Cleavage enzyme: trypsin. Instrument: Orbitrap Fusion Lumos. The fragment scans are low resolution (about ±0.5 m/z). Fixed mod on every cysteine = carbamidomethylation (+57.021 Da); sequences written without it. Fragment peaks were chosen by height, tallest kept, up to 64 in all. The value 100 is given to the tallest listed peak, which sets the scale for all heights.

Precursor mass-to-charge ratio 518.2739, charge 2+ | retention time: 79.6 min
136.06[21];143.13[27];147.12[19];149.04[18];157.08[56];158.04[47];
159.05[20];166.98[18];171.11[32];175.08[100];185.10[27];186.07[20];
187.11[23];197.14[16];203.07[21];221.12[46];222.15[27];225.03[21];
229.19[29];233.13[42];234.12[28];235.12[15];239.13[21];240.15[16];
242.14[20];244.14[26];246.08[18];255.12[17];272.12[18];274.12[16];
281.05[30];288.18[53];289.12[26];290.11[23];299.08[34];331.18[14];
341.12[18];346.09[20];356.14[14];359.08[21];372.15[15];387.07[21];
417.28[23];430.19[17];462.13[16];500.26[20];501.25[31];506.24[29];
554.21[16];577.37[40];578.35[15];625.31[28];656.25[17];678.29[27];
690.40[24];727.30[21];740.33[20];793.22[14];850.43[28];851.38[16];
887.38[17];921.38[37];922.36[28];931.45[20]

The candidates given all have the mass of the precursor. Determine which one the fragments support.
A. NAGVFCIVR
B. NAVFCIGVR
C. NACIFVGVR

Candidate C, NACIFVGVR. b and y ions matched to peaks: 7 for A, 6 for B and 11 for C.

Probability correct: 99%
Peak identities: 157.08 = y1-H2O+, 175.08 = y1+, 186.07 = b2+, 274.12 = y2+, 331.18 = y3+, 346.09 = b3+, 430.19 = y4+, 577.37 = y5+, 578.35 = y5+ 13C, 690.40 = y6+, 850.43 = y7+, 851.38 = y7+ 13C, 921.38 = y8+, 922.36 = y8+ 13C